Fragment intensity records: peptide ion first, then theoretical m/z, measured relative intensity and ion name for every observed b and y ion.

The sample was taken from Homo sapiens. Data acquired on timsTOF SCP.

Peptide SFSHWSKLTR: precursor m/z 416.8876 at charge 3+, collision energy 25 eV
(302.692,92) [y5^2]  (389.251,33) [y3]  (430.706,100) [b7^2]  (507.778,60) [y8^2]
(517.346,34) [y4]  (604.378,75) [y5]  (645.278,65) [b5]  (790.457,23) [y6]

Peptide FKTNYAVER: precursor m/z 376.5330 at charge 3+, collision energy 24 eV
(304.162,63) [y2]  (376.190,91) [y6^2]  (377.218,79) [b3]  (403.230,100) [y3]
(474.267,67) [y4]  (491.261,76) [b4]  (654.325,79) [b5]

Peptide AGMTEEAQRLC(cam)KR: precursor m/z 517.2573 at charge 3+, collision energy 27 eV
(361.154,28) [b4]  (366.719,40) [y5^2]  (463.245,22) [y3]  (466.266,22) [y7^2]
(530.788,71) [y8^2]  (576.329,15) [y4]  (595.309,32) [y9^2]  (645.833,100) [y10^2]
(711.353,20) [y11^2]  (739.864,49) [y12^2]

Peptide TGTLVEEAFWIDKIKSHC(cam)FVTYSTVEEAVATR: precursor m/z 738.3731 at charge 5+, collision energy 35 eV
(260.124,5) [b3]  (276.167,62) [y2]  (347.204,100) [y3]  (373.208,9) [b4]
(446.272,87) [y4]  (472.277,42) [b5]  (517.309,48) [y5]  (601.319,21) [b6]
(646.352,30) [y6]  (730.362,29) [b7]  (775.394,77) [y7]  (801.399,18) [b8]
(874.463,14) [y8]  (1062.543,20) [y10]  (1099.549,24) [y19^2]

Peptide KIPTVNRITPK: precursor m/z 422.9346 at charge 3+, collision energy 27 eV
(242.186,66) [b2]  (244.166,37) [y2]  (345.213,34) [y3]  (458.297,50) [y4]
(464.782,39) [y8^2]  (513.309,100) [y9^2]  (569.851,54) [y10^2]  (614.398,24) [y5]
(653.398,36) [b6]  (728.441,60) [y6]  (827.510,25) [y7]  (928.557,18) [y8]

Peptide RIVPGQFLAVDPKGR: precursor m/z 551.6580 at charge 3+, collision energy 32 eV
(229.148,26) [y4^2]  (233.660,17) [b4^2]  (270.192,23) [b2]  (286.661,18) [y5^2]
(326.200,27) [b6^2]  (360.235,14) [y3]  (369.261,40) [b3]  (371.714,25) [y7^2]
(399.735,31) [b7^2]  (428.256,26) [y8^2]  (456.277,19) [b8^2]  (457.288,100) [y4]
(491.795,8) [b9^2]  (523.335,20) [b5]  (572.315,36) [y5]  (642.857,26) [y12^2]
(651.394,51) [b6]  (671.383,12) [y6]  (742.421,26) [y7]  (798.462,41) [b7]
(855.505,15) [y8]  (911.546,4) [b8]  (982.583,13) [b9]  (1002.573,20) [y9]